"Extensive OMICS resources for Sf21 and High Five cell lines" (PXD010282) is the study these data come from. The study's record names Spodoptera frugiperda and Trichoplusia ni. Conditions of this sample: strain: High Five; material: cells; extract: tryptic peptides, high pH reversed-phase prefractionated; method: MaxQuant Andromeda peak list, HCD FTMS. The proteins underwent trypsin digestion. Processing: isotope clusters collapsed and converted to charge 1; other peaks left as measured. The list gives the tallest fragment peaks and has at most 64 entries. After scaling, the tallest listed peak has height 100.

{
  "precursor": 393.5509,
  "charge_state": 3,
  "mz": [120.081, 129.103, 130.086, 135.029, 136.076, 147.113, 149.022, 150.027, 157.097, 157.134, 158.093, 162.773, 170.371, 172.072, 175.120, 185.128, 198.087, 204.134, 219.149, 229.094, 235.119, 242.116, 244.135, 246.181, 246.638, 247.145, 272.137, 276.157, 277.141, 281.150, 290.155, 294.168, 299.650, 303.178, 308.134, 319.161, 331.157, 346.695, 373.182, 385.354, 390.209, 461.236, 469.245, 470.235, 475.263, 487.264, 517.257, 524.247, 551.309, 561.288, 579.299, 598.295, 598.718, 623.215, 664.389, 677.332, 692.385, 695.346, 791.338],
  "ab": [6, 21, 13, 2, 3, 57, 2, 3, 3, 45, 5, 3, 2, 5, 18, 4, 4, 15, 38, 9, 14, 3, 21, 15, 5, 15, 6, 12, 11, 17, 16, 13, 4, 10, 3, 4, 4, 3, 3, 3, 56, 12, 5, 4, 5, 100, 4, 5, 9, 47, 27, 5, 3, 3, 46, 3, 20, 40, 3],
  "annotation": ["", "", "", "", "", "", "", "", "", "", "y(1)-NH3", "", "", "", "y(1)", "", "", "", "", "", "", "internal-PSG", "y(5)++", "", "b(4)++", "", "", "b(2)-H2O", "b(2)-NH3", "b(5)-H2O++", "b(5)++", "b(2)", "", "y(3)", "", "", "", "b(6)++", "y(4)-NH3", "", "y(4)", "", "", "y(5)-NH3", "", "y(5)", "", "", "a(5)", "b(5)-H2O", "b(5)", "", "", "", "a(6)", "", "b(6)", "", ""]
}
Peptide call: HRPTSLPSGAR (prob. 99%)
Chemical formula: C49H83N19O15
Calculated monoisotopic mass: 1177.6316 Da
Matched intensity: 53%
Source protein: Uncharacterized protein LOC113508294 isoform X1 (LOC113508294, A0A7E5X3N7)
Measured neutral mass: 1177.631 Da